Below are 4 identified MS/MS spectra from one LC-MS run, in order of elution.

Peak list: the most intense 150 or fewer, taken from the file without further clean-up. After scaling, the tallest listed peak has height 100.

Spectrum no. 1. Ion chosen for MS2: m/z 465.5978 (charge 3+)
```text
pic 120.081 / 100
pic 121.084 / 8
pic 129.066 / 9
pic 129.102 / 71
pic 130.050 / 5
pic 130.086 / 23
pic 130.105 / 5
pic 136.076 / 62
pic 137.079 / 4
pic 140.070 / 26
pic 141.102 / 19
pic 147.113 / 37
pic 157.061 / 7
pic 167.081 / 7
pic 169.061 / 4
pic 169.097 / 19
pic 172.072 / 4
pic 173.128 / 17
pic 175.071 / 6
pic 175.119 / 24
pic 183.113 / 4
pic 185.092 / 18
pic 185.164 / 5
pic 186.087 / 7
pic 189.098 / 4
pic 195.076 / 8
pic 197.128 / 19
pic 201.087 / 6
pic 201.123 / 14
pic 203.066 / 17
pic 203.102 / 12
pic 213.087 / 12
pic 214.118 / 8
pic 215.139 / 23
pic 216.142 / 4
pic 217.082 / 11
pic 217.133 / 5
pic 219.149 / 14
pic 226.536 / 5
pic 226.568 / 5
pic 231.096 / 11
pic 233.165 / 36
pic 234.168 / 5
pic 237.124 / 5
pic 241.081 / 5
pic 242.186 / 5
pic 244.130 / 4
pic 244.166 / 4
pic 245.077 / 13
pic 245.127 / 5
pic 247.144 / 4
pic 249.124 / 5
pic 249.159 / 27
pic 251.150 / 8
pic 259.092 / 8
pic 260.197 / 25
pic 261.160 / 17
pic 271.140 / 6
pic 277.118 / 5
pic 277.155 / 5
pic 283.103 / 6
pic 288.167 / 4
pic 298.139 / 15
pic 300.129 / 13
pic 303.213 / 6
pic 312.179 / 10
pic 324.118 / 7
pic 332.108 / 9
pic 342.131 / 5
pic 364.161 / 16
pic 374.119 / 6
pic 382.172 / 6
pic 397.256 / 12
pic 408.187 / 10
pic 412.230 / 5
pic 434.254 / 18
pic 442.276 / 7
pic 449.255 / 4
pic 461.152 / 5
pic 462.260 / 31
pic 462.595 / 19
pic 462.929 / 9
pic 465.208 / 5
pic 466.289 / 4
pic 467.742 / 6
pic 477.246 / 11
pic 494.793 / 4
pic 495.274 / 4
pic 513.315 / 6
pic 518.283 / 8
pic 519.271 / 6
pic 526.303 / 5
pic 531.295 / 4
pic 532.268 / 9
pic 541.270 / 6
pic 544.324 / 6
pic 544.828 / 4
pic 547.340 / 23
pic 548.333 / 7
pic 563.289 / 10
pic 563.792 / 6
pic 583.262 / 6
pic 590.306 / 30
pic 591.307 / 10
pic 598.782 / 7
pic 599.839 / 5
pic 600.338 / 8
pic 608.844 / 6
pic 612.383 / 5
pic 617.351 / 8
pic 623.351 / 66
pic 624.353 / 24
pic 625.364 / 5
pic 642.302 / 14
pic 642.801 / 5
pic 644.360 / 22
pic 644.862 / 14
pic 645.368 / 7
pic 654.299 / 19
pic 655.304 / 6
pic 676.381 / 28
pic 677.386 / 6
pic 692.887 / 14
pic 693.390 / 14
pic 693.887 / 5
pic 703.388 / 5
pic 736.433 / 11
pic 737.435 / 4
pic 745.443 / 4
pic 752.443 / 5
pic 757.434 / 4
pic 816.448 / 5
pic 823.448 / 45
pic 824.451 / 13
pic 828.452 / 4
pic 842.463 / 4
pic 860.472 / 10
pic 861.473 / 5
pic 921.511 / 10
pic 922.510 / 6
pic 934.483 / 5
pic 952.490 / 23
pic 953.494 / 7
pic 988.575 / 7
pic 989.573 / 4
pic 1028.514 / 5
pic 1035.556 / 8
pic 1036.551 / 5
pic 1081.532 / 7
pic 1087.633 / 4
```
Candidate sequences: {"LFVNGQIPEHLK": "99%"}
Intensity explained: 31%
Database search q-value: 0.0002
Protein: Signal peptidase I (Ferpe_0928, H9UBZ6)
Matched peaks:
147.113	y1
260.197	y2
397.256	y3
526.303	y4
623.351	y5
312.179	y5(2+)
736.433	y6
921.511	y8
1035.556	y9
518.283	y9(2+)
261.160	b2
531.295	b5
129.102	y1-H2O
130.086	y1-NH3
242.186	y2-H2O
233.165	a2
271.140	VNG internal
300.129	NGQ internal
364.161	PEH internal
477.246	IPEH internal
120.081	imm(F)
121.084	imm(F) isotope
130.105	y1-H2O isotope
234.168	a2 isotope
624.353	y5 isotope
737.435	y6 isotope
922.510	y8 isotope
1036.551	y9 isotope
Probable co-eluting peptide: LSDEEFEIMKR (3+), giving y1 175.119, b2 201.123, y2 303.213, y3 434.254, y4 547.340, y5 676.381, y6 823.448, y7 952.490, y8 1081.532

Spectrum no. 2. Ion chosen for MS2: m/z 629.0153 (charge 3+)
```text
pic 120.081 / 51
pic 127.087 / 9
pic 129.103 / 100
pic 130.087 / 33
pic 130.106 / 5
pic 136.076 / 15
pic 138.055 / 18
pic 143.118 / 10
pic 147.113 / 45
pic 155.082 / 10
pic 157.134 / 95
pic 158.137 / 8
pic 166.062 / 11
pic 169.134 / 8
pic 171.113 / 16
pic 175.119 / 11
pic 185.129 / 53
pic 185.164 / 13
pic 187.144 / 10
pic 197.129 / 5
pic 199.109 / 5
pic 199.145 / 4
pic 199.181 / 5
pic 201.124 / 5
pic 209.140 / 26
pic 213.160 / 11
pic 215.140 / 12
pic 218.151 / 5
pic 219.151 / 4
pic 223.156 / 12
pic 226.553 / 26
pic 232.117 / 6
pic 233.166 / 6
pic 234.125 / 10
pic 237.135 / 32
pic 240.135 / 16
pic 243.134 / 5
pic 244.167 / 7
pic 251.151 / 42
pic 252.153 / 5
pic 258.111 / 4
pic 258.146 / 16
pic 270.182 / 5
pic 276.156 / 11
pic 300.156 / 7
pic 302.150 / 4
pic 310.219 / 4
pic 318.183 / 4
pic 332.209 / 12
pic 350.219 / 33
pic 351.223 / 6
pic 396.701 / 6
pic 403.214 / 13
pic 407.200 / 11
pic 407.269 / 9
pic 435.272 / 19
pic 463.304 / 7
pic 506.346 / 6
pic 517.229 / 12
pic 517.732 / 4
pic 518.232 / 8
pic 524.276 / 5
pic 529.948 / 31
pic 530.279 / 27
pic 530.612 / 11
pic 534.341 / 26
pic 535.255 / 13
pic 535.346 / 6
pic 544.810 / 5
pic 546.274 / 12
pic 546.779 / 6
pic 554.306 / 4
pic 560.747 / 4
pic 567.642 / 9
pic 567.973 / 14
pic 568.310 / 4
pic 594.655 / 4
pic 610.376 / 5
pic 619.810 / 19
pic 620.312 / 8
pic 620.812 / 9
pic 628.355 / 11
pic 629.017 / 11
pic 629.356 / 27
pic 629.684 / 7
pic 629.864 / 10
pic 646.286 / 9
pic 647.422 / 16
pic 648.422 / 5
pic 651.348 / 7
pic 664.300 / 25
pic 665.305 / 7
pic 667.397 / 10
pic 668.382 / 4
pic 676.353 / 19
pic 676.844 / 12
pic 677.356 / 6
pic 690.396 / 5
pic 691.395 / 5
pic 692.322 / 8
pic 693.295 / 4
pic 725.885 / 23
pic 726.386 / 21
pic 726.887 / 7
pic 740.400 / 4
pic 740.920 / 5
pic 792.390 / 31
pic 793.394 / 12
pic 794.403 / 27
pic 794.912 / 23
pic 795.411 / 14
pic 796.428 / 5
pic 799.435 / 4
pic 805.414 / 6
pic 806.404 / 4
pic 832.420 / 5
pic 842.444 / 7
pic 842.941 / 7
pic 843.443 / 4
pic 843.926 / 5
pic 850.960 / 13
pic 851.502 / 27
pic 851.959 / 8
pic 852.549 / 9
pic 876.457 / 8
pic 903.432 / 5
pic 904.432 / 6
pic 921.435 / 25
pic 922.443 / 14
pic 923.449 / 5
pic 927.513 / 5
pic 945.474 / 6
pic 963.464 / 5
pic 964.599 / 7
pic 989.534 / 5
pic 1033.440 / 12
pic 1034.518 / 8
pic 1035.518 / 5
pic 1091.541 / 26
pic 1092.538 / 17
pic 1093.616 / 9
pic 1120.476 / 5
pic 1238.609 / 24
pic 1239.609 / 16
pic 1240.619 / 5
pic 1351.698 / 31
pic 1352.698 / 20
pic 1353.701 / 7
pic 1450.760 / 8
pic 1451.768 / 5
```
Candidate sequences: {"AILHVLFGLEKEQMEK": "99%"}
Intensity explained: 69%
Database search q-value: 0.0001
Protein: tRNA(Met) cytidine acetate ligase (tmcAL, H9UEY4)
Matched peaks:
147.113	y1
276.156	y2
407.200	y3
535.255	y4
664.300	y5
792.390	y6
396.701	y6(2+)
921.435	y7
1034.518	y8
1091.541	y9
546.274	y9(2+)
1238.609	y10
619.810	y10(2+)
1351.698	y11
676.353	y11(2+)
1450.760	y12
725.885	y12(2+)
529.948	y13(3+)
850.960	y14(2+)
567.642	y14(3+)
185.129	b2
435.272	b4
534.341	b5
647.422	b6
964.599	b9
129.103	y1-H2O
130.087	y1-NH3
258.146	y2-H2O
646.286	y5-H2O
903.432	y7-H2O
842.444	y14-NH3(2+)
796.428	b14-H2O(2+)
157.134	a2
506.346	a5
629.017	precursor(3+)
143.118	GL-CO internal
171.113	GL internal
185.164	VL-CO internal
209.140	HV-CO internal
213.160	VL internal
215.140	LE-CO internal
223.156	LH-CO internal
237.135	HV internal
243.134	LE internal
251.151	LH internal
258.111	EQ internal
300.156	GLE internal
318.183	LFG internal
350.219	LHV internal
463.304	ILHV internal
120.081	imm(F)
130.106	y1-H2O isotope
158.137	a2 isotope
252.153	LH internal isotope
351.223	LHV internal isotope
530.279	y13(3+) isotope
530.612	y13(3+) 2nd isotope
535.346	b5 isotope
546.779	y9(2+) isotope
567.973	y14(3+) isotope
568.310	y14(3+) 2nd isotope
620.312	y10(2+) isotope
620.812	y10(2+) 2nd isotope
648.422	b6 isotope
665.305	y5 isotope
726.386	y12(2+) isotope
726.887	y12(2+) 2nd isotope
793.394	y6 isotope
842.941	y14-NH3(2+) isotope
843.443	y14-NH3(2+) 2nd isotope
904.432	y7-H2O isotope
922.443	y7 isotope
923.449	y7 2nd isotope
1035.518	y8 isotope
1092.538	y9 isotope
1239.609	y10 isotope
1240.619	y10 2nd isotope
1352.698	y11 isotope
1353.701	y11 2nd isotope
1451.768	y12 isotope

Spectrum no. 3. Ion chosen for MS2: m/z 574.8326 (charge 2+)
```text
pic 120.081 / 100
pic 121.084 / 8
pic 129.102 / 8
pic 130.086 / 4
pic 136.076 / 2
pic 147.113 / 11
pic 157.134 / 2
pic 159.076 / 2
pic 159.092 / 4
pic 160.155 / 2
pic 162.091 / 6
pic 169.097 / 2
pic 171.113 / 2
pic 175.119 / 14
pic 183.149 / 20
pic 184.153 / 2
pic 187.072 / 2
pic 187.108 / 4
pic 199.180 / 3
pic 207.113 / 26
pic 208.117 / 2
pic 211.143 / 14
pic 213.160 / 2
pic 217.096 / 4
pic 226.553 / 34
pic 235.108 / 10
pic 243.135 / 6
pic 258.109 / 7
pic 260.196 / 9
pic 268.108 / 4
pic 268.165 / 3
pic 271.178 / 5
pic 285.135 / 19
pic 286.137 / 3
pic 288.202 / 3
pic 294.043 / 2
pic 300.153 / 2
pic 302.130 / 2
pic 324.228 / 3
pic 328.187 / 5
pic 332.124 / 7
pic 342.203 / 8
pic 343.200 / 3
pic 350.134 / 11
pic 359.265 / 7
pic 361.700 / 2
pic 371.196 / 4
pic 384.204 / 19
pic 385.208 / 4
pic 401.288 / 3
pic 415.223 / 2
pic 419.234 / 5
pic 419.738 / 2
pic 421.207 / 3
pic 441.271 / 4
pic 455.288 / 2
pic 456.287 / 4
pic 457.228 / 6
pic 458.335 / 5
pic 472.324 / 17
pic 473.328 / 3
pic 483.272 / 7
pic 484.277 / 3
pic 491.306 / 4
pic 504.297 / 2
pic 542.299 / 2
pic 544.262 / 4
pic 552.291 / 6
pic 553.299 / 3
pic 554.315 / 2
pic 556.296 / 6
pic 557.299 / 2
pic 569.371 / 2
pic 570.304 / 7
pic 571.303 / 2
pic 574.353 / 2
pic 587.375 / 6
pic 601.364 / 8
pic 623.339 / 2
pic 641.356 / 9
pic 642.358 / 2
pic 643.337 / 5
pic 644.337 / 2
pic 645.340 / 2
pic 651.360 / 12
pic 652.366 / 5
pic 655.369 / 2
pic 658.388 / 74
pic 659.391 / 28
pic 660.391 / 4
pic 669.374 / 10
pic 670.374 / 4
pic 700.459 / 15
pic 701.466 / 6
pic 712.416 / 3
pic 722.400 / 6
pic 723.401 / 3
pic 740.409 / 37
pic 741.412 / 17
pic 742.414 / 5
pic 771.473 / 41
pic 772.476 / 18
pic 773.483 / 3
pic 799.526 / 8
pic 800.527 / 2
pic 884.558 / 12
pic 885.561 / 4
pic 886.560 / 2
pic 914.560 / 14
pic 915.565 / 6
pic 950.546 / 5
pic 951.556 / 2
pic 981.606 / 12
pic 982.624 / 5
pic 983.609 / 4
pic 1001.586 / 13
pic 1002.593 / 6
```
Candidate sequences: {"FSDVLEVVLK": "99%"}
Intensity explained: 33%
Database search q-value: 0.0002
Protein: D-ribose pyranase (rbsD, H9U9W7)
Matched peaks:
147.113	y1
260.196	y2
359.265	y3
458.335	y4
587.375	y5
700.459	y6
799.526	y7
914.560	y8
1001.586	y9
235.108	b2
350.134	b3
129.102	y1-H2O
130.086	y1-NH3
569.371	y5-H2O
217.096	b2-H2O
332.124	b3-H2O
207.113	a2
328.187	DVL internal
342.203	VLE internal
441.271	VLEV internal
457.228	DVLE internal
120.081	imm(F)
121.084	imm(F) isotope
208.117	a2 isotope
701.466	y6 isotope
800.527	y7 isotope
915.565	y8 isotope
1002.593	y9 isotope
Probable co-eluting peptide: FHVVSVAPLLGEAIIR (3+), giving y1 175.119, b2 285.135, y2 288.202, b3 384.204, y3 401.288, y4 472.324, b4 483.272, b5 570.304, y5 601.364, y6 658.388, b6 669.374, b7 740.409, y7 771.473, y8 884.558, b9 950.546, y9 981.606

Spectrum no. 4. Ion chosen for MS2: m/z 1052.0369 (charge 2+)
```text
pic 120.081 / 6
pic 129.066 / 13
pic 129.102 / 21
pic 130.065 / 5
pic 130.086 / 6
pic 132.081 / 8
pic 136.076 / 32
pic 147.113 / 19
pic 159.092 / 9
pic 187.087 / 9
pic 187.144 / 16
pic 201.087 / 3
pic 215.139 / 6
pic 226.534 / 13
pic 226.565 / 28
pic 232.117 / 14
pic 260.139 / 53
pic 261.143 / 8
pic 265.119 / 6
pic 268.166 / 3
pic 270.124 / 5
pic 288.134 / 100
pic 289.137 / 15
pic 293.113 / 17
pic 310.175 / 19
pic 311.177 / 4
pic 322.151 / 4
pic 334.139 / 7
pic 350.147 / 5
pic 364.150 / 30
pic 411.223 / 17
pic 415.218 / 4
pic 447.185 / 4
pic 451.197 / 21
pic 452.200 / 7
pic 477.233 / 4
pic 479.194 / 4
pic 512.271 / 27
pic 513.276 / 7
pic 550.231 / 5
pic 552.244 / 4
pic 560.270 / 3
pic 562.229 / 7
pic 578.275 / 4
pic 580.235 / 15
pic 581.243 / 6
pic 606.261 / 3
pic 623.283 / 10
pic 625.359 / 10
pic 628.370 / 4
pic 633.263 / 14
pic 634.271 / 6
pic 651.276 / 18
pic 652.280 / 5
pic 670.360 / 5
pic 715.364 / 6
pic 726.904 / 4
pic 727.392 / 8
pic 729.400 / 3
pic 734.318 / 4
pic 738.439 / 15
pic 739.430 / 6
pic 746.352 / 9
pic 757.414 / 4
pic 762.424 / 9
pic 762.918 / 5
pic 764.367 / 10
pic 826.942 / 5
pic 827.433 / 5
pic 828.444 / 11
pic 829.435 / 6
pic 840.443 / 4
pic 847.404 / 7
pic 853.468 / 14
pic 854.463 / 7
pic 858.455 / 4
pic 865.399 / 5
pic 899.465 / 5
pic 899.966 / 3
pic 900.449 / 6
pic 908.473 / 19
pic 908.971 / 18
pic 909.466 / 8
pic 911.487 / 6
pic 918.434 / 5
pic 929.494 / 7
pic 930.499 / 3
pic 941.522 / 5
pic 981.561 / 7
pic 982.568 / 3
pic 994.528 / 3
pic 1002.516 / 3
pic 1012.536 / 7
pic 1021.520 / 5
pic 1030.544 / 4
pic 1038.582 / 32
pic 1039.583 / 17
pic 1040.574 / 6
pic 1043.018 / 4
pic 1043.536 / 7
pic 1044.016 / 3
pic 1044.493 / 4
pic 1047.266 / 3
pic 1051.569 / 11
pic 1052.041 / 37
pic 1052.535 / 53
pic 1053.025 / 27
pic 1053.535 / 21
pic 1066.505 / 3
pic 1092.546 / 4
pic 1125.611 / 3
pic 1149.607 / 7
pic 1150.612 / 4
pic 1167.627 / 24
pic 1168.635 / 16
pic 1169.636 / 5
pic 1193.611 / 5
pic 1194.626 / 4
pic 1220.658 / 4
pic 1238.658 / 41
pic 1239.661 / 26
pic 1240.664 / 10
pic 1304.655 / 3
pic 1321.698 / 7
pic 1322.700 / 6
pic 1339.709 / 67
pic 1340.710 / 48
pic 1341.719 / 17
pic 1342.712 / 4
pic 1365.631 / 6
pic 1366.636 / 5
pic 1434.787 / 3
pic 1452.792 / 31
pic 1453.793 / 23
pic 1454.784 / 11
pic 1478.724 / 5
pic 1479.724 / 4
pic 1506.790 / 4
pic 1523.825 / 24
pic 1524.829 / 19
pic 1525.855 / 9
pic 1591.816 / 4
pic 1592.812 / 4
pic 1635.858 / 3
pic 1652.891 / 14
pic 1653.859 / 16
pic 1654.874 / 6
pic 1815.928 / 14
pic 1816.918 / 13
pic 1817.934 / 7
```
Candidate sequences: {"TWYEALTAEGKDLLTTYK": "99%"}
Intensity explained: 78%
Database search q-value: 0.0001
Protein: PpiC domain-containing protein (Ferpe_1476, H9UDF2)
Matched peaks:
147.113	y1
310.175	y2
411.223	y3
512.271	y4
625.359	y5
738.439	y6
853.468	y7
981.561	y8
1038.582	y9
1167.627	y10
1238.658	y11
1339.709	y12
670.360	y12(2+)
1452.792	y13
726.904	y13(2+)
1523.825	y14
762.424	y14(2+)
1652.891	y15
826.942	y15(2+)
1815.928	y16
908.473	y16(2+)
288.134	b2
451.197	b3
580.235	b4
651.276	b5
764.367	b6
865.399	b7
1365.631	b12
1478.724	b13
1591.816	b14
129.102	y1-H2O
130.086	y1-NH3
1149.607	y10-H2O
1220.658	y11-H2O
1321.698	y12-H2O
1434.787	y13-H2O
1506.790	y14-NH3
1635.858	y15-NH3
899.465	y16-H2O(2+)
270.124	b2-H2O
562.229	b4-H2O
633.263	b5-H2O
746.352	b6-H2O
847.404	b7-H2O
918.434	b8-H2O
260.139	a2
552.244	a4
623.283	a5
1043.018	precursor-H2O(2+)
1043.536	precursor-NH3(2+)
1052.041	precursor(2+)
187.144	LT-CO internal
201.087	EA internal
215.139	LT internal
265.119	TY internal
293.113	YE internal
350.147	WY internal
364.150	YEA internal
415.218	EALT internal
477.233	YEAL internal
479.194	WYE internal
550.231	WYEA internal
136.076	imm(Y)
159.092	imm(W)
261.143	a2 isotope
289.137	b2 isotope
311.177	y2 isotope
452.200	b3 isotope
513.276	y4 isotope
581.243	b4 isotope
634.271	b5-H2O isotope
652.280	b5 isotope
899.966	y16-H2O(2+) isotope
908.971	y16(2+) isotope
909.466	y16(2+) 2nd isotope
982.568	y8 isotope
1039.583	y9 isotope
1052.535	precursor(2+) isotope
1150.612	y10-H2O isotope
1168.635	y10 isotope
1169.636	y10 2nd isotope
1239.661	y11 isotope
1240.664	y11 2nd isotope
1322.700	y12-H2O isotope
1340.710	y12 isotope
1341.719	y12 2nd isotope
1342.712	y12 3rd isotope
1366.636	b12 isotope
1453.793	y13 isotope
1454.784	y13 2nd isotope
1479.724	b13 isotope
1524.829	y14 isotope
1592.812	b14 isotope
1816.918	y16 isotope
1817.934	y16 2nd isotope

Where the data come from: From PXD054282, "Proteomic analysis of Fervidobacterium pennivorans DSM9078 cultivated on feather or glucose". The analysed material came from Fervidobacterium pennivorans DSM 9078. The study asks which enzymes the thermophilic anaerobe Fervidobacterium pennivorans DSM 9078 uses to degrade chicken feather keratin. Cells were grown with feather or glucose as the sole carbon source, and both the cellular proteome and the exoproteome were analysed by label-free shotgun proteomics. Sample details: strain: DSM 9078; genome: CP003260. Digestion enzyme: trypsin. Data were collected on Orbitrap Exploris 480.